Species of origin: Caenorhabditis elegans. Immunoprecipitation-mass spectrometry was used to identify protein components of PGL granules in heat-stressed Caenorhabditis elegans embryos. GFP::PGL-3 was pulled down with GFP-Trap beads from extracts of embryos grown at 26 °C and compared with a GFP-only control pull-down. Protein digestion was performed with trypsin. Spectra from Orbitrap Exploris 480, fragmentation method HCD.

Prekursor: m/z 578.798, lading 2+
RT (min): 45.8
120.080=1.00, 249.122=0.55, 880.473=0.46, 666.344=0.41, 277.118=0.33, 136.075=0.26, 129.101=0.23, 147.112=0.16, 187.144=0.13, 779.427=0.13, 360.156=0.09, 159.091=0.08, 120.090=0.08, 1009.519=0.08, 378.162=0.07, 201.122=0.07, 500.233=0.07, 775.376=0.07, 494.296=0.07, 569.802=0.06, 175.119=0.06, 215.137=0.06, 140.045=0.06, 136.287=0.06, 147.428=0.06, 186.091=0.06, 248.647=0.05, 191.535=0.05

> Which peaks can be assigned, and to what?
147.112 y1
494.296 y4
666.344 y6
779.427 y7
880.473 y8
1009.519 y9
277.118 b2
378.162 b3
129.101 y1-H2O
360.156 b3-H2O
249.122 a2
187.144 internal-TI-CO
215.137 internal-TI
120.080 immonium F

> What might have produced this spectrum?
FETIGDSFLK
Certainty: almost certain, 99%
Alternative assignments: -

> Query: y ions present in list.
y1, y4, y6, y7, y8 and y9.

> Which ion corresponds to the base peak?
m/z 120.080 corresponds to immonium F, i.e. the immonium ion of phenylalanine.